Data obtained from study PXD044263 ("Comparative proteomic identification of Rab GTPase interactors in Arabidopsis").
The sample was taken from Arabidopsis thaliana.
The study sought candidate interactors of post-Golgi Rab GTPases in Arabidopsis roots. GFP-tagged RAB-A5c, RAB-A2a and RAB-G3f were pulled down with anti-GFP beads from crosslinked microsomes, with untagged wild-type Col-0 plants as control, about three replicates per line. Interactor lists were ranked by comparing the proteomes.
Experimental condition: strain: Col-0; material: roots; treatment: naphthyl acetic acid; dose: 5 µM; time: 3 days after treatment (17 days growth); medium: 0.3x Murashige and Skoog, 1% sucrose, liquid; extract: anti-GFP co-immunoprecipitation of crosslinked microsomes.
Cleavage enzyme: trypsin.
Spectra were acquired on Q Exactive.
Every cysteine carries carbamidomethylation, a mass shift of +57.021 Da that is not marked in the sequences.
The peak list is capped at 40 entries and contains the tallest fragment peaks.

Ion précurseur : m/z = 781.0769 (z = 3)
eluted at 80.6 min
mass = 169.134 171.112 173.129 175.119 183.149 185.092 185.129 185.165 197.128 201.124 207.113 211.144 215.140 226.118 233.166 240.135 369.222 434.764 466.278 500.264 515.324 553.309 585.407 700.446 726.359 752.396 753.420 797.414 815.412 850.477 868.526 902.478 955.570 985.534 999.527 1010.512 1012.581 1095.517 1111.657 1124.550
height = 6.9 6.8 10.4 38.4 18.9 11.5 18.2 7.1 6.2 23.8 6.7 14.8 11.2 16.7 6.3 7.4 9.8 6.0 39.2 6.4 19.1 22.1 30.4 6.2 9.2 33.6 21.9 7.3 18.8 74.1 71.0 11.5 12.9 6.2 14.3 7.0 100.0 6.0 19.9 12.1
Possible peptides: {"ALSPSLTSLSFLNCPSLSPPPR": "very likely, 90%"}
Calculated mass: 2340.2148 Da
Neutral mass: 2340.209 Da
Order not shown by the fragments: A1-L2, S3-L12, S16-L17
Interpreted peaks: y1 (175.119), b2 (185.129), y3 (369.222), y4 (466.278), y5 (553.309), y7 (753.420), y8 (850.477), y9 (1010.512), y10 (1124.550)